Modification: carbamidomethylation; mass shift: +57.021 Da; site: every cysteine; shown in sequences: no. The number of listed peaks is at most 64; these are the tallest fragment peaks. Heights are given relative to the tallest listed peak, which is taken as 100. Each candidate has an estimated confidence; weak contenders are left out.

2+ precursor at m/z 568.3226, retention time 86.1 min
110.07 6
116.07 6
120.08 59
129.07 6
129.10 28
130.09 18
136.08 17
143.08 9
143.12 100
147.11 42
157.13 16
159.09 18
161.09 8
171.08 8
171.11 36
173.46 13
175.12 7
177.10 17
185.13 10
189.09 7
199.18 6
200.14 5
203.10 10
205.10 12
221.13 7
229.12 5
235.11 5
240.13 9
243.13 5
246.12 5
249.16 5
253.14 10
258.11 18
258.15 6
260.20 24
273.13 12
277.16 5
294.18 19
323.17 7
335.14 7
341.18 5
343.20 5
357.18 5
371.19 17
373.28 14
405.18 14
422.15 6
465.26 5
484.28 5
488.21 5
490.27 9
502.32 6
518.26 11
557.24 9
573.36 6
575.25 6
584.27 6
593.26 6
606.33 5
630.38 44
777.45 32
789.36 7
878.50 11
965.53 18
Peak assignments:
* 147.11 = y_1
* 260.20 = y_2
* 373.28 = y_3
* 502.32 = y_4
* 573.36 = y_5
* 630.38 = y_6
* 777.45 = y_7
* 878.50 = y_8
* 965.53 = y_9
* 171.11 = b_2
* 258.15 = b_3
* 129.10 = y_1-H2O
* 130.09 = y_1-NH3
* 240.13 = b_3-H2O
* 341.18 = b_4-H2O
* 143.12 = a_2
* 129.07 = GA internal
* 161.09 = ST-CO internal
* 171.08 = ST-H2O internal
* 177.10 = FG-CO internal
* 189.09 = ST internal
* 205.10 = FG internal
* 243.13 = EI internal
* 258.11 = GAE internal
* 371.19 = GAEI internal
* 405.18 = FGAE internal
* 120.08 = imm. F
Ranked matches:
  GLSTFGAEIIK - 0.99
Modified residues: none
Molecular formula: C52H86N12O16
Calculated monoisotopic mass: 1134.6285 Da
Mass error: +1.9 ppm
Explained intensity: 66%
Protein's organism: Fusobacterium nucleatum
Neutral mass: 1134.631 Da
Order not fixed by the main ion series: G1-L2

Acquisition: Species sampled: Fusobacterium nucleatum subsp. nucleatum ATCC 23726. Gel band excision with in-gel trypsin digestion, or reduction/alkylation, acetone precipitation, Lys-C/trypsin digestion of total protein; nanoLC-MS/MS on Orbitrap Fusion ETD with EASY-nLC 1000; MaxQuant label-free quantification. Sample details: strain: ATCC 23726; material: cells; genome: NZ_CP028109.1. Proteins were subjected to digestion with trypsin. The fragmentation method was HCD, and the measurements were made on Orbitrap Fusion.